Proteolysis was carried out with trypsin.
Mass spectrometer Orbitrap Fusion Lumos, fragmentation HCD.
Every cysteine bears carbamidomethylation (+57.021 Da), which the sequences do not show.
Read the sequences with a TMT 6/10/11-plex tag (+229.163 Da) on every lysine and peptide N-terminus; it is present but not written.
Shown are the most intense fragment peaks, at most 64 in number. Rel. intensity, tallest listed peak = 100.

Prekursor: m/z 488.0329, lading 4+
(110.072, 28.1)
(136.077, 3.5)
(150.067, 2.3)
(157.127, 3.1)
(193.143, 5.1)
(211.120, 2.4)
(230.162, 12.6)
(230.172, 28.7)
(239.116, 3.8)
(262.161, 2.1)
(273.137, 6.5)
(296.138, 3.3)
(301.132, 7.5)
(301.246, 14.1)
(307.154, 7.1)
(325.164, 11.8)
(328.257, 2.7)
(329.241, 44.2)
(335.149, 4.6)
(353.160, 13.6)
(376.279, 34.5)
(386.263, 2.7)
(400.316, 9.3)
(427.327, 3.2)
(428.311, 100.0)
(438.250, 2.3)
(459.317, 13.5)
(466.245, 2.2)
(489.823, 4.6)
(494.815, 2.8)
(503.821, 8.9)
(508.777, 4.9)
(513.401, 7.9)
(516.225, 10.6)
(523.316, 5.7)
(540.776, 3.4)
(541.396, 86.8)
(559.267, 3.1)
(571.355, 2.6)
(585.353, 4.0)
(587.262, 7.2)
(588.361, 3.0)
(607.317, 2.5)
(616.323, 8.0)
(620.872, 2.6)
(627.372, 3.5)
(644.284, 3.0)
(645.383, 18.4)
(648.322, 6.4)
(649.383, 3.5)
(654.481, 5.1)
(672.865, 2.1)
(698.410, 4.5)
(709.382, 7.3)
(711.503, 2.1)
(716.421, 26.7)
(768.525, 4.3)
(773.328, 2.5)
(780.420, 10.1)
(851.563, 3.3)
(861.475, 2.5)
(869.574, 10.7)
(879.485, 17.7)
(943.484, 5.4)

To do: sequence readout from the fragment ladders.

The precursor ion (m/z 488.0329, charge 4+) has a neutral mass of 1948.102 Da.

We read the y series from the C-terminus, starting from water plus a proton (19.018):
y1 376.279: +357.261 = K(+229.16)
y2 523.316: +147.037 = M(+15.99)
y(n) 709.382: +186.066 = a gap that fits W, or A + D, or E + G (order open)
y(n) 780.420: +71.038 = A
y(n) 943.484: +163.064 = Y
Interval from the last y ion to the full peptide (MH+): 1005.63 = residues left unassigned

Here is the b series, read from the N-terminus and starting from a proton (1.007):
b1 329.241: +328.234 = V with the terminal +229.16
b2 428.311: +99.070 = V
b3 541.396: +113.085 = L/I
b4 654.481: +113.085 = L/I
b5 711.503: +57.022 = G
b6 768.525: +57.022 = G
b7 869.574: +101.049 = T

b 869.574 plus y 943.484 differs from the neutral mass plus two protons by 137.06 = H

Reading, N- to C-terminus: VVLLGGTHYA{186.066}M(+15.99)K (unresolved stretches are given as masses). I and L are not distinguished.

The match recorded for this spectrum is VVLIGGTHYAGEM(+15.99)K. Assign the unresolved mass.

GE accounts for the 186.066 gap (calc. 186.064).
Calculated mass 1948.086 Da; observed 1948.102 Da.

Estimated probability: 0.99
Explained peaks: 110.072 -> immonium H, 136.077 -> immonium Y, 211.120 -> int TH-CO, 230.162 -> y(2)-CH4SO++, 230.172 -> tag ion, 239.116 -> int TH, 262.161 -> y(2)++, 273.137 -> int HY-CO, 296.138 -> int GTH, 301.132 -> int HY, 301.246 -> a(1), 329.241 -> b(1), 353.160 -> int GGTH, 376.279 -> y(1), 400.316 -> a(2), 428.311 -> b(2), 459.317 -> y(2)-CH4SO, 494.815 -> b(8)-H2O++, 503.821 -> b(8)++, 508.777 -> y(7)-CH4SO++, 513.401 -> a(3), 523.316 -> y(2), 540.776 -> y(7)++, 541.396 -> b(3), 585.353 -> b(9)++, 588.361 -> y(3)-CH4SO, 616.323 -> y(10)-CH4SO++, 620.872 -> b(10)++, 645.383 -> y(4)-CH4SO, 648.322 -> y(10)++, 649.383 -> b(11)++, 654.481 -> b(4), 709.382 -> y(4), 711.503 -> b(5), 716.421 -> y(5)-CH4SO, 768.525 -> b(6), 780.420 -> y(5), 851.563 -> b(7)-H2O, 869.574 -> b(7), 879.485 -> y(6)-CH4SO, 943.484 -> y(6)